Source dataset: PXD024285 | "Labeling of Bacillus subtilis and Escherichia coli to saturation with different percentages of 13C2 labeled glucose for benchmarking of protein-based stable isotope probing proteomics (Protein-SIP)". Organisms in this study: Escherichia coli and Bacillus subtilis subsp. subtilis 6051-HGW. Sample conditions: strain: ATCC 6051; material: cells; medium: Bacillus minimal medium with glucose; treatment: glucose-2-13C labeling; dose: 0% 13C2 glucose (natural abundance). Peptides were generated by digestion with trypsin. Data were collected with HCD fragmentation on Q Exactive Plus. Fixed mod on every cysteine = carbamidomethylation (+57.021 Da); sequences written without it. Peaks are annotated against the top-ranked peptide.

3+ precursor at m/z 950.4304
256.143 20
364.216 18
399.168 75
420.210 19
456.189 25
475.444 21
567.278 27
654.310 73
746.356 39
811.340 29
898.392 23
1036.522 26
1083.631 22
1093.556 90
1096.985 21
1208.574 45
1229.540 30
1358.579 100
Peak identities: 420.210 [y4]; 567.278 [y5]; 654.310 [y6]; 1036.522 [y10]; 1093.556 [y11]; 1208.574 [y12]; 746.356 [y14^2+]; 811.340 [b6]; 1229.540 [b10]; 1358.579 [b11]; 898.392 [b15-H2O^2+]; 399.168 [internal PWD]; 456.189 [internal PWDG]
Proposed peptides:
  AFYEYHSSLMEPWDGPTAISFTDGK - good
Chemical formula: C131H181N29O41S
Error: +0.1 ppm
Intensity explained: 85%
Protein: Glutamate synthase [NADPH] large chain (gltA, P39812)
Residues: 334-358
Observed mass: 2848.269 Da
Order not fixed by the main ion series: A1-H6, S7-M10, P12-W13, P16-I19, T22-K25